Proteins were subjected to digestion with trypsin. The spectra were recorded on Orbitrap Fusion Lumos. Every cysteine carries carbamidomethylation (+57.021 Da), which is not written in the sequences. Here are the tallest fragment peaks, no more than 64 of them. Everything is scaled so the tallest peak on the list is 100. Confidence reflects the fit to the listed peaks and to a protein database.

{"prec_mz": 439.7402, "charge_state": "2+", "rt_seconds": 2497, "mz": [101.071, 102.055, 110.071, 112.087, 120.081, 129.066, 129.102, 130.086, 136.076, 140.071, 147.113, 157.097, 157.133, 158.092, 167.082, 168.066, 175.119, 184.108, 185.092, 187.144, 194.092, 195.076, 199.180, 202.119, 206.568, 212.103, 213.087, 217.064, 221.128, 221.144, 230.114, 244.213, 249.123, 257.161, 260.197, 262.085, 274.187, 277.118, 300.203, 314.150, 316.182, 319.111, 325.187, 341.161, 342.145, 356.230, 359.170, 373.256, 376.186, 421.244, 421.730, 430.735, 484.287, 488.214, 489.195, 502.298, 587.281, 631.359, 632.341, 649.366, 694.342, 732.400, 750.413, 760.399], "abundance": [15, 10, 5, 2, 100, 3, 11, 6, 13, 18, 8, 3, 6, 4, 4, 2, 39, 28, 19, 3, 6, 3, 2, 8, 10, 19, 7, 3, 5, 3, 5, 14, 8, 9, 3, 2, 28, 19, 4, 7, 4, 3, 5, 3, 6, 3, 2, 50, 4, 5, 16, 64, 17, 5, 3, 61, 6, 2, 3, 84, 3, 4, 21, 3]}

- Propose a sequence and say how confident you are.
  QTFEVVR (99%)

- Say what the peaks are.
  101.071,a1
102.055,imm E
112.087,imm R-17
120.081,imm F
158.092,y1-17
175.119,y1
202.119,a2
212.103,b2-18
213.087,b2-17
221.128,TF-28 internal
230.114,b2
249.123,TF internal
257.161,y2-17
274.187,y2
277.118,FE internal
316.182,y5-18(2+)
325.187,y5(2+)
356.230,y3-17
359.170,b3-18
373.256,y3
376.186,FEV internal
430.735,precursor-18(2+)
484.287,y4-18
488.214,b4-18
489.195,b4-17
502.298,y4
587.281,b5-18
631.359,y5-18
632.341,y5-17
649.366,y5
732.400,y6-18
750.413,y6

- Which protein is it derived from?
  Ikappab kinase complex-associated protein (EHI_151220, C4LSG5), residues 584 to 590.